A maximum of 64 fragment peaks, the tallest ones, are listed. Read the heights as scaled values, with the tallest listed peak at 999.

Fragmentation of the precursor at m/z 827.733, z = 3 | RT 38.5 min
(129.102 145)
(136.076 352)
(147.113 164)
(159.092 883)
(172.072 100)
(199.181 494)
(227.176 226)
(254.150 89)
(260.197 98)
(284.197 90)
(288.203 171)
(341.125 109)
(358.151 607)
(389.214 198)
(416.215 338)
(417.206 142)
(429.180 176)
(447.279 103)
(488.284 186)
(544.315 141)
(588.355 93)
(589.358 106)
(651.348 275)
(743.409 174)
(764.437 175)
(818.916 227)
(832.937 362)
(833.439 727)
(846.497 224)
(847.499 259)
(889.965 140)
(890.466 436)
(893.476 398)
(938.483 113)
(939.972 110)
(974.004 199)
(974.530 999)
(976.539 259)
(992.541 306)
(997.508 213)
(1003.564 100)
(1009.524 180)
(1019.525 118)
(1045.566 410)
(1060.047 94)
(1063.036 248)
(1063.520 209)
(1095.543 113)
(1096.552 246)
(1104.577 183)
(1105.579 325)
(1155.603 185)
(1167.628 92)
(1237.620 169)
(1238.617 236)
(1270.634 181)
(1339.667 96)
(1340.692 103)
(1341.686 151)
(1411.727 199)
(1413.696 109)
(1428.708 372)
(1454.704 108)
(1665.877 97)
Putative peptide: NGWMDVNPGVASSYIFAQKPGDK
Estimated confidence: firm, 99%
Modified residues: none | Calculated monoisotopic mass: 2480.1794 Da | Backbone bonds with an ion: 12 of 22 | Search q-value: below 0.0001 | Residues whose order the peaks leave open: N1-G2, M4-V6, P8-V10, S12-Y14, A17-Q18, P20-D22
What each peak is:
147.113: y(1)
416.215: y(4)
544.315: y(5)
743.409: y(7)
890.466: y(8)
1003.564: y(9)
1340.692: y(12)
1411.727: y(13)
832.937: y(16)++
889.965: y(17)++
172.072: b(2)
358.151: b(3)
129.102: y(1)-H2O
341.125: b(3)-NH3
254.150: int PGV
136.076: imm. Y
159.092: imm. W
1341.686: y(12) isotope

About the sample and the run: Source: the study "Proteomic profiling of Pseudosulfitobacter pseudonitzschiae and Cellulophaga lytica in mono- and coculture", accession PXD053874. The study covers Cellulophaga lytica and Pseudosulfitobacter pseudonitzschiae. Sample conditions: material: cells from agar colonies; medium: RMAR agar (1.2% agar). Proteolysis: trypsin. Acquisition: HCD on Orbitrap Exploris 480.